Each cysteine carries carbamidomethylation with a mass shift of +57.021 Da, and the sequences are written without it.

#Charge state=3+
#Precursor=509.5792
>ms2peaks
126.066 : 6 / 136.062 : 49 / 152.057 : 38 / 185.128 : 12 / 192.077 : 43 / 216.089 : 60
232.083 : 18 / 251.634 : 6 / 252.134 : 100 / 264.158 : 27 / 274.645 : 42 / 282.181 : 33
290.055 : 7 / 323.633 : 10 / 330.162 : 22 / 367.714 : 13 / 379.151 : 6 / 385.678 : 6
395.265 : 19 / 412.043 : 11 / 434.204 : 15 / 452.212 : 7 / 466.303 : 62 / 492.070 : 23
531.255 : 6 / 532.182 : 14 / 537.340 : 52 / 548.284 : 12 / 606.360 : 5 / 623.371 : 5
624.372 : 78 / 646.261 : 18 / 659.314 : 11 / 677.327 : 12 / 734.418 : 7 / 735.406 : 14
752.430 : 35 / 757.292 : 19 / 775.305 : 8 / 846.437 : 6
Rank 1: ESR[+10.0083]S[+79.9663]PQQSAALPR[+10.0083] - moderate, 70%; else ES[+79.9663]R[+10.0083]SPQQSAALPR[+10.0083] - very low, 25%
Positional isomers that this scan does not fully resolve.
Protein match: Condensin-2 complex subunit H2 (NCAPH2, Q6IBW4)
Fragment ions, assuming the first: 185.128 y(1), 282.181 y(2), 367.714 y(7)-H2O²⁺, 379.151 b(6)-H2O²⁺, 395.265 y(3), 452.212 b(4)-H3PO4, 466.303 y(4), 532.182 b(4)-H2O, 537.340 y(5), 606.360 y(6)-H2O, 624.372 y(6), 677.327 b(6)-H3PO4, 734.418 y(7)-H2O, 735.406 y(7)-NH3, 752.430 y(7), 757.292 b(6)-H2O, 775.305 b(6)

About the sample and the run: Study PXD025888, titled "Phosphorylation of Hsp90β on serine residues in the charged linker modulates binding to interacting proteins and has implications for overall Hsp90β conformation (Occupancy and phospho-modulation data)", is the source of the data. This one is from Homo sapiens. MS instrument: Orbitrap Fusion.